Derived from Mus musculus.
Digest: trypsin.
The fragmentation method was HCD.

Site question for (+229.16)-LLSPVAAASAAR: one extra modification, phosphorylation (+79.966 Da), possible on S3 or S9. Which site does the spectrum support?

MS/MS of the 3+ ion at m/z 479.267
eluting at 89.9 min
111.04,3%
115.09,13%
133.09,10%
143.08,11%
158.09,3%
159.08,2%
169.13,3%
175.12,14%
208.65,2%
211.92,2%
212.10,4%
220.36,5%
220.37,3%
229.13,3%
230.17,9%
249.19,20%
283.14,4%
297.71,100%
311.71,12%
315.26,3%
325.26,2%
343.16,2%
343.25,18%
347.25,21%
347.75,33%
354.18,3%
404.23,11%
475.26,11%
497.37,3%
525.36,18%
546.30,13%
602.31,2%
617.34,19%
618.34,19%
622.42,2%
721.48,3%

The modification is assigned to S3: (+229.16)-LLS(+79.97)PVAAASAAR. Judged by y4 at 404.23, y6 at 546.30 and y7 at 617.34, the fit is to S3 and not to S9.

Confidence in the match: high, 99%
Peak labels: y7 (617.34), b1 (343.25), b3-H3PO4 (525.36), y1 (175.12), y6 (546.30), y4 (404.23), y5 (475.26), whole tag (230.17), y2-NH3 (229.13), a1 (315.26), y1-NH3 (158.09), b5-H3PO4 (721.48), b4-H3PO4 (622.42)